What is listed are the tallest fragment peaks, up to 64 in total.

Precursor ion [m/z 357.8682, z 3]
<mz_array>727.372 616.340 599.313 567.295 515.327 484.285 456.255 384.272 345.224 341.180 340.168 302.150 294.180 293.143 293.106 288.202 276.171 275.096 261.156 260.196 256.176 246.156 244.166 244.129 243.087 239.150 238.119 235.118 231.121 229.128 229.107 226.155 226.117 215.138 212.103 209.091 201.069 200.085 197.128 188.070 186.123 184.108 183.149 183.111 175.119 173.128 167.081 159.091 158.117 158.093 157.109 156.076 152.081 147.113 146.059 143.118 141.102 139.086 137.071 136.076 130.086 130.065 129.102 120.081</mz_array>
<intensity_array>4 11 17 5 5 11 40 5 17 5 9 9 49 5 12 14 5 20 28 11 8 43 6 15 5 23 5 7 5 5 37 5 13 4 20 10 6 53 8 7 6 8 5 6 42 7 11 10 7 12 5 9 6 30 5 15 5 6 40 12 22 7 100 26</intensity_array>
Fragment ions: y1 175.119, y2 246.156, y3 345.224, y6+++ 235.118, b2 256.176, b4 484.285, b5 599.313, b6 727.372, y1-H2O 157.109, y1-NH3 158.093, y2-NH3 229.128, y4-NH3 456.255, b2-NH3 239.150, b2-NH3++ 120.081
Suggested sequence: VRLDDQVAR
P(correct): 99%
Could also be: none in contention
Modifications: none
Monoisotopic mass: 1070.5833 Da
Mass error: -0.5 ppm
Explained intensity: 27%
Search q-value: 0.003
Cleavage: one end was not made by the enzyme
Order not fixed by the main ion series: V1-R2

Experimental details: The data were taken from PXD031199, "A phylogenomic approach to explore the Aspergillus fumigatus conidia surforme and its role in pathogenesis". Conditions of this sample: material: conidial surface peptides (trypsin shaving); medium: potato dextrose agar. The peptides come from proteins digested with trypsin. Spectra from Q Exactive HF.